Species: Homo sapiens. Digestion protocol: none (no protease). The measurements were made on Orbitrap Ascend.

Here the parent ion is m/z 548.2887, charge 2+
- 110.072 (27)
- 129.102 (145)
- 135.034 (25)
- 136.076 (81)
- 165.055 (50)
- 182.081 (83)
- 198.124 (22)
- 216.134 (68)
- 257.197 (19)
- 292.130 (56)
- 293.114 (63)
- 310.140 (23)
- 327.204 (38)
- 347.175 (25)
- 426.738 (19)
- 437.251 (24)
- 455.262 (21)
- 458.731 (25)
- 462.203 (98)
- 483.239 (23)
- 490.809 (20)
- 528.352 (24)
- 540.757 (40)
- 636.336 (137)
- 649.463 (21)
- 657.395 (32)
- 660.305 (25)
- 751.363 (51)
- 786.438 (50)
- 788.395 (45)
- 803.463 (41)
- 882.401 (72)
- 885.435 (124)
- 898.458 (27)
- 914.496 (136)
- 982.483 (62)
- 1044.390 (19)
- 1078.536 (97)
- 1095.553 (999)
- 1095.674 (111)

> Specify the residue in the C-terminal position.
Tyrosine [Y].

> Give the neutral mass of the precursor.
The neutral mass is 1094.563 Da, from (m/z − 1.00728) × 2.

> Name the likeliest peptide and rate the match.
  KKSLAEEQY (prob. 99%)

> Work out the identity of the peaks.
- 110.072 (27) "unassigned"
- 129.102 (145) "unassigned"
- 135.034 (25) "unassigned"
- 136.076 (81) "immonium Y"
- 165.055 (50) "unassigned"
- 182.081 (83) "y1"
- 198.124 (22) "unassigned"
- 216.134 (68) "unassigned"
- 257.197 (19) "b2"
- 292.130 (56) "y2-H2O"
- 293.114 (63) "y2-NH3"
- 310.140 (23) "y2"
- 327.204 (38) "b3-NH3"
- 347.175 (25) "unassigned"
- 426.738 (19) "unassigned"
- 437.251 (24) "unassigned"
- 455.262 (21) "unassigned"
- 458.731 (25) "unassigned"
- 462.203 (98) "unassigned"
- 483.239 (23) "unassigned"
- 490.809 (20) "unassigned"
- 528.352 (24) "b5"
- 540.757 (40) "unassigned"
- 636.336 (137) "unassigned"
- 649.463 (21) "unassigned"
- 657.395 (32) "b6"
- 660.305 (25) "unassigned"
- 751.363 (51) "unassigned"
- 786.438 (50) "b7"
- 788.395 (45) "unassigned"
- 803.463 (41) "unassigned"
- 882.401 (72) "unassigned"
- 885.435 (124) "unassigned"
- 898.458 (27) "unassigned"
- 914.496 (136) "b8"
- 982.483 (62) "unassigned"
- 1044.390 (19) "unassigned"
- 1078.536 (97) "unassigned"
- 1095.553 (999) "unassigned"
- 1095.674 (111) "unassigned"

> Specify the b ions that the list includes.
b2, b5, b6, b7 and b8.